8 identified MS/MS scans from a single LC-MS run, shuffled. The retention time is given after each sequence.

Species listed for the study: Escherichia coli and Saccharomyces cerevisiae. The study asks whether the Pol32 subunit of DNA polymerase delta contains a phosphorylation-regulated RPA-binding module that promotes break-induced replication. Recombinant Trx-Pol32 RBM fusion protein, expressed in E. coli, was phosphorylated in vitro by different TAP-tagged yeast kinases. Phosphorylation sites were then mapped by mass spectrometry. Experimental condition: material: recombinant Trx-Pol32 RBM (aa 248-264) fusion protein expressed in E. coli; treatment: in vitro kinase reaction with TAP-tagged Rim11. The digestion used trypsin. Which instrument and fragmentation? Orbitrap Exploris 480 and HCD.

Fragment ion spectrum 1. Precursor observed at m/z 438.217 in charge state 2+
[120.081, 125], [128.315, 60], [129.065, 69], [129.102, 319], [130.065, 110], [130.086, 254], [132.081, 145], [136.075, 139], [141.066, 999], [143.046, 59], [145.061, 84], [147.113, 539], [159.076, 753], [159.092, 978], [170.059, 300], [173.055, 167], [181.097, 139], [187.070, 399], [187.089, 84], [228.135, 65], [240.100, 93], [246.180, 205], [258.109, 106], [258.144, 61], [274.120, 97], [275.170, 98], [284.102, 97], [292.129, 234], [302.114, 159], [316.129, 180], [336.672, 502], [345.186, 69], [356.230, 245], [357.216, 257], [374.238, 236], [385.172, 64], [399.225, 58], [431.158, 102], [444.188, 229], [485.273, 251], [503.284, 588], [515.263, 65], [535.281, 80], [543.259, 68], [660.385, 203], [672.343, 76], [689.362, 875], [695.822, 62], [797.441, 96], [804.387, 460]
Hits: {"ADWEQVK": "99%"}
What each peak is: 159.092 [W immonium] | 689.362 [y5] | 159.076 [a2] | 503.284 [y4] | 147.113 [y1] | 336.672 [y5-NH3++] | 804.387 [y6] | 187.070 [b2] | 129.102 [y1-H2O] | 357.216 [y3-NH3] | 130.086 [y1-NH3] | 485.273 [y4-H2O] | 356.230 [y3-H2O] | 374.238 [y3] | 444.188 [int. WEQ] | 246.180 [y2] | 316.129 [int. WE] | 302.114 [int. DW] | 258.109 [int. EQ] | 431.158 [int. DWE] | 274.120 [int. DW-CO] | 240.100 [int. EQ-H2O] | 672.343 [y5-NH3] | 345.186 [y5++] | 543.259 [int. WEQV] | 228.135 [int. QV]
Retention time: 21.9 min

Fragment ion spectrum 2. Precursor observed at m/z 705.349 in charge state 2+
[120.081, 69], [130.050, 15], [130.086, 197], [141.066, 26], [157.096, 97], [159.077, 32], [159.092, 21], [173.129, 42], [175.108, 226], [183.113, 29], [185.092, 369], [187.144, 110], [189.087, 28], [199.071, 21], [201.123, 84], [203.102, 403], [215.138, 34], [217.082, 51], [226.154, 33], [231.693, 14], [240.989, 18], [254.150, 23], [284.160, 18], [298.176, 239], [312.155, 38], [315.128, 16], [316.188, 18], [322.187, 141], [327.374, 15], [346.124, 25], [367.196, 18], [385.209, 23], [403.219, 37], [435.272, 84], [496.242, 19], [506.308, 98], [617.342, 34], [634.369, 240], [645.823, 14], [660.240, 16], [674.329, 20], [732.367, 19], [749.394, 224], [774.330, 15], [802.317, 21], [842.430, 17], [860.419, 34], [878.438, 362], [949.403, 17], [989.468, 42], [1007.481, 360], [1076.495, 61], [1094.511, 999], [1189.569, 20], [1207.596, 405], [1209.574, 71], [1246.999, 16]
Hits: {"TTLSEEDQALFR": "99%"}
What each peak is: 1094.511 [y9] | 1207.596 [y10] | 203.102 [b2] | 185.092 [b2-H2O] | 878.438 [y7] | 1007.481 [y8] | 634.369 [y5] | 298.176 [b3-H2O] | 175.108 [a2] | 749.394 [y6] | 322.187 [y2] | 187.144 [int. TL-CO] | 506.308 [y4] | 201.123 [int. LS] | 435.272 [y3] | 120.081 [F immonium] | 1076.495 [y9-H2O] | 217.082 [int. SE] | 989.468 [y8-H2O] | 173.129 [int. LS-CO] | 403.219 [b4] | 215.138 [int. TL] | 860.419 [y7-H2O] | 617.342 [y5-NH3] | 183.113 [int. LS-H2O] | 189.087 [int. SE-CO] | 346.124 [int. SEE] | 385.209 [b4-H2O] | 199.071 [int. SE-H2O] | 732.367 [y6-NH3] | 316.188 [b3] | 315.128 [int. DQA] | 645.823 [y11-H2O++]
Retention time: 35.3 min

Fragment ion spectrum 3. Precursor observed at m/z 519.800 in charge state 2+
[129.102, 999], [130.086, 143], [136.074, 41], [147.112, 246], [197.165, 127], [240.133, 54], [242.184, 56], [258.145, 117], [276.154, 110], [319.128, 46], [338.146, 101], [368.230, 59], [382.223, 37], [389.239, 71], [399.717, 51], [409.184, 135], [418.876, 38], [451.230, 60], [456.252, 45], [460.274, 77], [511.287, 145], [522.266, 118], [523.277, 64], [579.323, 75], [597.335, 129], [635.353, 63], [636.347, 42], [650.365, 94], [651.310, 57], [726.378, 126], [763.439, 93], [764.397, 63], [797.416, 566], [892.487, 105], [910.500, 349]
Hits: {"KLAEHALEK": "99%"}
What each peak is: 129.102 [y1-H2O] | 797.416 [y7] | 910.500 [y8] | 147.112 [y1] | 511.287 [precursor-NH3++] | 130.086 [y1-NH3] | 409.184 [int. AEHA] | 597.335 [y5] | 726.378 [y6] | 258.145 [y2-H2O] | 276.154 [y2] | 892.487 [b8] | 338.146 [int. AEH] | 650.365 [b6] | 763.439 [b7] | 460.274 [y4] | 579.323 [b5] | 389.239 [y3] | 451.230 [int. LAEH] | 242.184 [b2] | 382.223 [b7++]
Retention time: 14.1 min

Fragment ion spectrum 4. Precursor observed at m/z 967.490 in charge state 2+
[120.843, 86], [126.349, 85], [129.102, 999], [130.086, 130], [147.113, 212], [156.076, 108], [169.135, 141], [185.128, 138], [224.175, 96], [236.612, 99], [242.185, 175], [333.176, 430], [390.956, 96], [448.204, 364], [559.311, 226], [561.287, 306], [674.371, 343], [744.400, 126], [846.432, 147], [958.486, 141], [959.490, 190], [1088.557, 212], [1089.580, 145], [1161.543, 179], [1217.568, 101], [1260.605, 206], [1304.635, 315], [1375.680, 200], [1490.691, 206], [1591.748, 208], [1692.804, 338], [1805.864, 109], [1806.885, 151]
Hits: {"KLTTDASEWEVLLDGEK": "99%"}
What each peak is: 129.102 [y1-H2O] | 333.176 [y3] | 448.204 [y4] | 674.371 [y6] | 1692.804 [y15] | 1304.635 [y11] | 561.287 [y5] | 559.311 [b5] | 1088.557 [y9] | 147.113 [y1] | 1591.748 [y14] | 1260.605 [b11] | 1490.691 [y13] | 1375.680 [y12] | 1161.543 [b10] | 242.185 [b2] | 846.432 [b8] | 958.486 [precursor-H2O++] | 130.086 [y1-NH3] | 1805.864 [y16] | 224.175 [b2-H2O]
Retention time: 46.1 min

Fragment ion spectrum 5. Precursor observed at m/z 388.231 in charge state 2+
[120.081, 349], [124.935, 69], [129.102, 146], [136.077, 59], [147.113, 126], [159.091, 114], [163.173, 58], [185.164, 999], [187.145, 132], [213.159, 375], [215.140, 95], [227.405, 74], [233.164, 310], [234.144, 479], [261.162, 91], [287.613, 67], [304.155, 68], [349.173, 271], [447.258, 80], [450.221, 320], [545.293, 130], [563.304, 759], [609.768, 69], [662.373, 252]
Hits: {"LVLTDSK": "99%"}
What each peak is: 185.164 [a2] | 563.304 [y5] | 234.144 [y2] | 213.159 [b2] | 450.221 [y4] | 349.173 [y3] | 662.373 [y6] | 129.102 [y1-H2O] | 187.145 [int. LT-CO] | 545.293 [y5-H2O] | 147.113 [y1] | 215.140 [int. LT]
Retention time: 20.8 min

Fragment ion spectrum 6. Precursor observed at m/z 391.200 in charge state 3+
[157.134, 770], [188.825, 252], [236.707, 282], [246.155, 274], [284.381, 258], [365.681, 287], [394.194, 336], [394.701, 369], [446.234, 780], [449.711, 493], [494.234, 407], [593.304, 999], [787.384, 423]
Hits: {"LAAEGHFAEAR": "99%"}
What each peak is: 593.304 [y5] | 446.234 [y4] | 157.134 [a2] | 449.711 [y8-H2O++] | 787.384 [y7] | 494.234 [y9++] | 394.194 [y7++] | 365.681 [y6++] | 246.155 [y2]
Retention time: 19.2 min

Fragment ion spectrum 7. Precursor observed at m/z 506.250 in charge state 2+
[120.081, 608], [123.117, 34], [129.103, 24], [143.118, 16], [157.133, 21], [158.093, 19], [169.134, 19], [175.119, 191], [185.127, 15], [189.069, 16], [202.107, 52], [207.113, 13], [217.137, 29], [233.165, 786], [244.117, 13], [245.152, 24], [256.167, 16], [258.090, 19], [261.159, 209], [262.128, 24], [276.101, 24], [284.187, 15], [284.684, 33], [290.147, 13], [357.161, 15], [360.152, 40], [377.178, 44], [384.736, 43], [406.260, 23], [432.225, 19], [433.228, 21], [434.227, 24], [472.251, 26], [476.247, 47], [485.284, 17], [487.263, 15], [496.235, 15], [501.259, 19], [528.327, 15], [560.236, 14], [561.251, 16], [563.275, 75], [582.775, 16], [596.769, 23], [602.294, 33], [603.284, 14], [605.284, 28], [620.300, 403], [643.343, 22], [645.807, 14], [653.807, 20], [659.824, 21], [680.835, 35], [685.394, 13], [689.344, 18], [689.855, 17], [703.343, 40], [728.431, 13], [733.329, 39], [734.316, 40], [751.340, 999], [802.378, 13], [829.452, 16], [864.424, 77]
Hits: {"FIMGSVSDR": "99%"}
What each peak is: 751.340 [y7] | 233.165 [a2] | 120.081 [F immonium] | 620.300 [y6] | 261.159 [b2] | 175.119 [y1] | 864.424 [y8] | 563.275 [y5] | 476.247 [y4] | 377.178 [y3] | 734.316 [y7-NH3] | 360.152 [y3-NH3] | 733.329 [y7-H2O] | 602.294 [y6-H2O] | 276.101 [int. MGS] | 158.093 [y1-NH3] | 258.090 [int. MGS-H2O] | 189.069 [int. MG] | 290.147 [y2]
Retention time: 28.5 min

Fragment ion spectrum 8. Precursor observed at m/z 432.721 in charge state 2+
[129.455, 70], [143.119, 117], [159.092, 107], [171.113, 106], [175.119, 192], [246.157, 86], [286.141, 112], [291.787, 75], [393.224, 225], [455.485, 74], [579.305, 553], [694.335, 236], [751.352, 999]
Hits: {"LGDWFAR": "99%"}
What each peak is: 751.352 [y6] | 579.305 [y4] | 694.335 [y5] | 393.224 [y3] | 175.119 [y1] | 143.119 [a2] | 286.141 [b3] | 159.092 [W immonium] | 171.113 [b2] | 246.157 [y2]
Retention time: 35.9 min